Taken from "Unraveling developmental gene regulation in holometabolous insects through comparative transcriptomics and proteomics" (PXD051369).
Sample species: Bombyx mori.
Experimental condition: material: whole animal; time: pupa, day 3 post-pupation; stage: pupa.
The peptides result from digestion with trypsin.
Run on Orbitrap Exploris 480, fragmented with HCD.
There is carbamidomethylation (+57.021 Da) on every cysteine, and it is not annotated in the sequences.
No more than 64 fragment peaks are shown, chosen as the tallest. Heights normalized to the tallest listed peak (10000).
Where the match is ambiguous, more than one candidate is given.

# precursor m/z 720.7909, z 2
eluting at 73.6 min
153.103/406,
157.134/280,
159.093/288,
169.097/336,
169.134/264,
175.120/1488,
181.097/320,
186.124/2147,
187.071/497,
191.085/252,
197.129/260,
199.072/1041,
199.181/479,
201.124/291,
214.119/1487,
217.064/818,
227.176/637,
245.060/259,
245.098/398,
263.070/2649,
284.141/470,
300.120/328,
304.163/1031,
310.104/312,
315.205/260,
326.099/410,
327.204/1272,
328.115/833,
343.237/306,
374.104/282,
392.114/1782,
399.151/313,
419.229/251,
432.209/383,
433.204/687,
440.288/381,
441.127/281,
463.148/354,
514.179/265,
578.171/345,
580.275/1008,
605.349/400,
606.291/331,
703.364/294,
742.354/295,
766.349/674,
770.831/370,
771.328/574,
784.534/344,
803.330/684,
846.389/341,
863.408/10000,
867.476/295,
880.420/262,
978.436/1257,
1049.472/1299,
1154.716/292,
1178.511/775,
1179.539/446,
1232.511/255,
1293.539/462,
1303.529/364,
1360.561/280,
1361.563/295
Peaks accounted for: 175.120: y1, 304.163: y2, 433.204: y3, 580.275: y4, 766.349: y5, 863.408: y6, 432.209: y6++, 978.436: y7, 1049.472: y8, 1178.511: y9, 1293.539: y10, 263.070: b2, 392.114: b3, 463.148: b4, 846.389: y6-NH3, 199.072: b2-CH4SO, 245.060: b2-H2O, 328.115: b3-CH4SO, 374.104: b3-H2O, 399.151: b4-CH4SO, 514.179: b5-CH4SO, 187.071: internal AD, 284.141: internal PW, 159.093: imm(W)
Putative peptide: M[Oxidation]DEADPWFEER (confidence 99%)
Mass error: +0.6 ppm; Bond coverage: 10 of 10; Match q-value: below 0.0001; From protein: PX domain-containing protein (A0A8R2C8T5); Protein positions: 248-258; Species: Bombyx mori; Observed mass: 1439.567 Da; Residues whose order the peaks leave open: none